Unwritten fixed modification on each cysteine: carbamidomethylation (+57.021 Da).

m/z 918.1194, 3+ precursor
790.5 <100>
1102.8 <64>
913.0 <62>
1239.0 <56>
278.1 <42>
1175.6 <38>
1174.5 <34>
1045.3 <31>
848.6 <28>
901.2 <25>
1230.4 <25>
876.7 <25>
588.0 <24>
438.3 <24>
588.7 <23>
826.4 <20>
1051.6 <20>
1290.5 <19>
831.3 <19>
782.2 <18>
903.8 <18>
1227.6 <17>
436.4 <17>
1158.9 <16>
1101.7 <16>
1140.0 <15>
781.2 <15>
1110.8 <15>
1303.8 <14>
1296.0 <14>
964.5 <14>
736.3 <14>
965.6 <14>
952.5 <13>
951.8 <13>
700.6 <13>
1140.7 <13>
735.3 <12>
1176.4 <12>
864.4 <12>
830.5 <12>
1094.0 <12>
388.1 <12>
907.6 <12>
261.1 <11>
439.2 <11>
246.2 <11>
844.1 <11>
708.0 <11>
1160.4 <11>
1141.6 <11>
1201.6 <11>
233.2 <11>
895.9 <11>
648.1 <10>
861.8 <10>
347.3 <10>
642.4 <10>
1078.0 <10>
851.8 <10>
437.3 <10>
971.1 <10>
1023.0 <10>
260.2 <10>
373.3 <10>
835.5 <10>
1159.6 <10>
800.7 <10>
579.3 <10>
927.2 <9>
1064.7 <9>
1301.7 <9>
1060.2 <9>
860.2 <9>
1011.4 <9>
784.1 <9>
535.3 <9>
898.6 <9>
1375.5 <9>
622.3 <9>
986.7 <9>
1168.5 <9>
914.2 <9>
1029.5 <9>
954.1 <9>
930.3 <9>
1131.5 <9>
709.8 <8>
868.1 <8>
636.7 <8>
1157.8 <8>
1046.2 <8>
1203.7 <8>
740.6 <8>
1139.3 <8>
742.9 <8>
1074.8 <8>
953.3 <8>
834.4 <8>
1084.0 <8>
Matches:
1. YNCLNWLEKNKDPLNDTVVSAMK [0.99]
Modifications: only the fixed ones
Formula: C120H190N32O38S2
Error: +0.1 ppm
Intensity explained: 17%
Bonds covered: 9 of 22
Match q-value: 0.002
Source protein: Myosin-4 (unc-54, P02566)
Order not shown by the fragments: Y1-C3, N5-E8, K9-D12, P13-D16, S20-M22
Fragment matches: y2-H2O or b2-H2O at 260.2 | b2-NH3 or y2-NH3 at 261.1 | y2 or b2 at 278.1 | y4 at 436.4 | b3 at 438.3 | y5 at 535.3 | y11++ at 588.0 | y7 at 735.3 | y15++ at 830.5 | b6-NH3 at 834.4 | y17++ or b15++ at 951.8 | y9 or b7 at 964.5 | b17++ at 1060.2 | y19++ at 1101.7 | y11 at 1174.5 | b22++ at 1303.8

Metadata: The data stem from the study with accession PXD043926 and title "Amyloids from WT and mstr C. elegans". Organism(s): Caenorhabditis elegans. Young adult worms homogenized in NP-40 lysis buffer, Benzonase-treated; insoluble pellet washed, amyloids recovered in water washes and salted out with 200 mM NaCl; trypsin and chymotrypsin digestion; Orbitrap Fusion Lumos LC-MS/MS. Recorded for this sample: strain: N2; genotype: wild type; material: whole worms; time: young adult; extract: amyloid enrichment (water-recovered, NaCl-precipitated insoluble fraction). The digestion used trypsin. Peptides were fragmented with HCD and the spectra were recorded on Orbitrap Fusion Lumos. Fragments were measured at unit resolution, so match them within 0.5 m/z.